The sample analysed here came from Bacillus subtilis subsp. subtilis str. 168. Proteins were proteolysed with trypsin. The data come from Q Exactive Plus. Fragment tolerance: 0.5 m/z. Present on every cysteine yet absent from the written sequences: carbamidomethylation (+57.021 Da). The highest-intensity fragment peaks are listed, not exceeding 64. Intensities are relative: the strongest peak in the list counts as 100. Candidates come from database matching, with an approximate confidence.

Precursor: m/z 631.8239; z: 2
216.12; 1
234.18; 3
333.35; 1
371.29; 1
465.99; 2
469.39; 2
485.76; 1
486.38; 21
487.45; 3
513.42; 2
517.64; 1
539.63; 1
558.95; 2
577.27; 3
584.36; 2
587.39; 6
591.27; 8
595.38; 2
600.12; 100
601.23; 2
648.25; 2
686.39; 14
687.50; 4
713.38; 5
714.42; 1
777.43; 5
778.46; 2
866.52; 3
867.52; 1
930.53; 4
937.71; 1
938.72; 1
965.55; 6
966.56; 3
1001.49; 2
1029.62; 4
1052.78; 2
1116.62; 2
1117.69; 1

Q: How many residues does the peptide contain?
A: Its length is 11 residues.

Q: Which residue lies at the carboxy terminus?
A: Lysine [K].

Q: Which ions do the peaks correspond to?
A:
ion	m/z
y2 +SK	234.18
y5 +PM(ox)V	577.27
y7 +EA	777.43
b4	486.38
b6 +EA	686.39
b8 +PM(ox)	930.53
b9 +V	1029.62
b4-NH3	469.39
a5	587.39
b4 iso1	487.45
b6 iso1	687.50
y7 iso1	778.46

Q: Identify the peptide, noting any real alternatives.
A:
1. RLTDEAPM(ox)VSK (0.99)

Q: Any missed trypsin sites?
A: 1 missed, following R1.

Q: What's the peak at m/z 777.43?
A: The m/z 777.43 peak is y7, meaning the last 7 residues (EAPMVSK), charge 1+.

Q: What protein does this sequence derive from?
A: DEAD-box ATP-dependent RNA helicase CshA (cshA, P96614), residues 433 to 443.